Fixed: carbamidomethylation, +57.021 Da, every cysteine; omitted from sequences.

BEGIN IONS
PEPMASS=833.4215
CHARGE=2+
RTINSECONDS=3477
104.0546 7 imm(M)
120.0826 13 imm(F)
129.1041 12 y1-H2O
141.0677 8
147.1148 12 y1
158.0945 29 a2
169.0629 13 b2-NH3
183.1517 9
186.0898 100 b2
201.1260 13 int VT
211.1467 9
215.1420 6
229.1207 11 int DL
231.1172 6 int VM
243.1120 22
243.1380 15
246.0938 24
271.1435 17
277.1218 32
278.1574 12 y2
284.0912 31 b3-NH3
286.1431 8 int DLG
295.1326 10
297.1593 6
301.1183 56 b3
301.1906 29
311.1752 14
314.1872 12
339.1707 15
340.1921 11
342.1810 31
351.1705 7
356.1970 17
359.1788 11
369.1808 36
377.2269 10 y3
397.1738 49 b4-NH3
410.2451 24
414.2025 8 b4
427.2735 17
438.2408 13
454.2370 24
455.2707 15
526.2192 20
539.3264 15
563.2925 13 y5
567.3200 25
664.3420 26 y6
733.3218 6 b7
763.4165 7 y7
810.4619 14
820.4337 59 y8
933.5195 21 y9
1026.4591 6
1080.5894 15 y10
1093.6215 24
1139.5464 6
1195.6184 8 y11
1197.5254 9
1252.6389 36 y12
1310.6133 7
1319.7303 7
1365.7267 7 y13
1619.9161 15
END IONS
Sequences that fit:
#1 NADLGDFIGVTGEVMK, very strong, 99%
Molecular formula: C72H116N18O25S
Error: +12.3 ppm
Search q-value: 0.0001
Measured neutral mass: 1664.828 Da
Order taken from the database: N1-A2, G12-E13

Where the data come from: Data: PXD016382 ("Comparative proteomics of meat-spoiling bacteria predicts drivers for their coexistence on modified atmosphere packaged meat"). Experimental condition: material: bacterial cells; medium: meat simulation medium; time: exponential growth phase. The digest was prepared with trypsin. Instrument: Q Exactive HF-X (fragmentation by HCD).